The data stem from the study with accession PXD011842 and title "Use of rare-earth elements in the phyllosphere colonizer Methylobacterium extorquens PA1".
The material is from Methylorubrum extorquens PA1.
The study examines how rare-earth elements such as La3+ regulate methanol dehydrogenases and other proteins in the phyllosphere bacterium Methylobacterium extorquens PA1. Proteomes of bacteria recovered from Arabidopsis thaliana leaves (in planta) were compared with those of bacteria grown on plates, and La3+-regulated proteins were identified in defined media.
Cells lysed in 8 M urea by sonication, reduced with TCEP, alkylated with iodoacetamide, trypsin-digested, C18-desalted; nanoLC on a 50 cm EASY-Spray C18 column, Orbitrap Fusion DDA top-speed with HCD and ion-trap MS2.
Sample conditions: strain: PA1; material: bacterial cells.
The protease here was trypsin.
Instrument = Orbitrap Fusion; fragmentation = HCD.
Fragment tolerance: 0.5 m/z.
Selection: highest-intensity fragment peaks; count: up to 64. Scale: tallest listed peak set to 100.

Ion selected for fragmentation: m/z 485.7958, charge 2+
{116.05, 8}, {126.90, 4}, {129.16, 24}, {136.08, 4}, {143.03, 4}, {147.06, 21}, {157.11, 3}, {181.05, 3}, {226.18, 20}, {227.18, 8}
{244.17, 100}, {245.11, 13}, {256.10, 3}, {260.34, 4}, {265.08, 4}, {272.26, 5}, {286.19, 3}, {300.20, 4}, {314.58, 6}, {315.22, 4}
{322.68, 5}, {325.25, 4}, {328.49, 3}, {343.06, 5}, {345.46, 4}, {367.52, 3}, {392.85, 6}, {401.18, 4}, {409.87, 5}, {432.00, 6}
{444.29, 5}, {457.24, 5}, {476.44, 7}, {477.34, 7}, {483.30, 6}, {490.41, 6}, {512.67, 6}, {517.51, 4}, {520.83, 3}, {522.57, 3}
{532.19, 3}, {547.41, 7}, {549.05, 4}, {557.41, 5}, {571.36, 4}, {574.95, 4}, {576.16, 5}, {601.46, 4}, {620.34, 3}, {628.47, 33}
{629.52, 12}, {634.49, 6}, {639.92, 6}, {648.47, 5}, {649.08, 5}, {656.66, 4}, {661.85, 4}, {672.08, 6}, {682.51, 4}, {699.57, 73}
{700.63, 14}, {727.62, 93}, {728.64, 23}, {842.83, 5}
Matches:
  RVGPFAVPK: high, 99%
Elemental formula: C46H75N13O10
Matched intensity: 50%
Bonds covered: 5 of 8
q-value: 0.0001
Residues the ladder does not order: R1-V2, G3-F5
Labelled peaks:
{116.05, 8} ?, {126.90, 4} ?, {129.16, 24} a1 or y1-H2O, {136.08, 4} ?, {143.03, 4} ?, {147.06, 21} y1, {157.11, 3} ?, {181.05, 3} ?, {226.18, 20} y2-H2O, {227.18, 8} ?
{244.17, 100} y2, {245.11, 13} ?, {256.10, 3} b2, {260.34, 4} ?, {265.08, 4} ?, {272.26, 5} ?, {286.19, 3} ?, {300.20, 4} ?, {314.58, 6} ?, {315.22, 4} ?
{322.68, 5} ?, {325.25, 4} y3-H2O, {328.49, 3} ?, {343.06, 5} ?, {345.46, 4} ?, {367.52, 3} ?, {392.85, 6} ?, {401.18, 4} ?, {409.87, 5} ?, {432.00, 6} ?
{444.29, 5} ?, {457.24, 5} ?, {476.44, 7} ?, {477.34, 7} ?, {483.30, 6} ?, {490.41, 6} ?, {512.67, 6} ?, {517.51, 4} ?, {520.83, 3} ?, {522.57, 3} ?
{532.19, 3} ?, {547.41, 7} ?, {549.05, 4} ?, {557.41, 5} b5, {571.36, 4} ?, {574.95, 4} ?, {576.16, 5} ?, {601.46, 4} ?, {620.34, 3} ?, {628.47, 33} b6
{629.52, 12} b6 iso1, {634.49, 6} ?, {639.92, 6} ?, {648.47, 5} ?, {649.08, 5} ?, {656.66, 4} ?, {661.85, 4} ?, {672.08, 6} ?, {682.51, 4} ?, {699.57, 73} ?
{700.63, 14} ?, {727.62, 93} b7, {728.64, 23} b7 iso1, {842.83, 5} ?